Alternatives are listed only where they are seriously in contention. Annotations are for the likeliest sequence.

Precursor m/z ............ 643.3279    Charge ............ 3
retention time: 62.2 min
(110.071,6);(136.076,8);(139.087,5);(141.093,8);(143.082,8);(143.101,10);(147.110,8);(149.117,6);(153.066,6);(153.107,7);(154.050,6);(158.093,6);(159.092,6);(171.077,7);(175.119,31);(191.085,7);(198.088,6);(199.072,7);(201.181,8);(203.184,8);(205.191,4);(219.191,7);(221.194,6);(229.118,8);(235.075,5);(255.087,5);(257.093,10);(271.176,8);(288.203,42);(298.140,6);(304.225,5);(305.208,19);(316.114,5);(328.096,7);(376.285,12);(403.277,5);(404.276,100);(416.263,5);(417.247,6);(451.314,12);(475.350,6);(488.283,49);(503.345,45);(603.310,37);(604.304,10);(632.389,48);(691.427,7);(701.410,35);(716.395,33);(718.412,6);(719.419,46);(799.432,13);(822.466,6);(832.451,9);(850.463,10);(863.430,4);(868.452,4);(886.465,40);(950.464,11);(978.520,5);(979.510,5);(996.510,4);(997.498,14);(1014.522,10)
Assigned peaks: 175.119 y1+, 288.203 y2+, 417.247 y3+, 488.283 y4+, 603.310 y5+, 716.395 y6+, 863.430 y7+, 950.464 y8+, 404.276 b1+, 503.345 b2+, 632.389 b3+, 719.419 b4+, 850.463 b5+, 978.520 b6+, 158.093 y1-NH3+, 271.176 y2-NH3+, 799.432 y7-CH4SO+, 886.465 y8-CH4SO+, 1014.522 y9-CH4SO+, 701.410 b4-H2O+, 832.451 b5-H2O+, 376.285 a1+, 475.350 a2+, 691.427 a4+, 822.466 a5+, 229.118 internal-VE, 235.075 internal-SM[Oxidation], 316.114 internal-DAE
Peptide call: [iTRAQ8plex]-VVESMQSM[Oxidation]LDAEIR (confidence 0.99)
Modified residues: an iTRAQ 8-plex tag on the N-terminus and oxidation on M8; Calculated monoisotopic mass: 1926.9698 Da; Share of listed intensity explained: 71%; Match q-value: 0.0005; Observed mass: 1926.962 Da; Order not fixed by the main ion series: none

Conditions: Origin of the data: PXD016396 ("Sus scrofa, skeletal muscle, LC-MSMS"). The sample was obtained from Sus scrofa domesticus. Experimental condition: run type: fraction series; strain: Duroc x Landrace x Large White crossbred; material: longissimus dorsi skeletal muscle; multiplexed diets: control (1.31% lysine), lysine deficiency (0.83% lysine), lysine rescue, pooled reference; fraction: 14. The peptides result from digestion with trypsin. Fragment spectra were generated by HCD and measured on Orbitrap Fusion.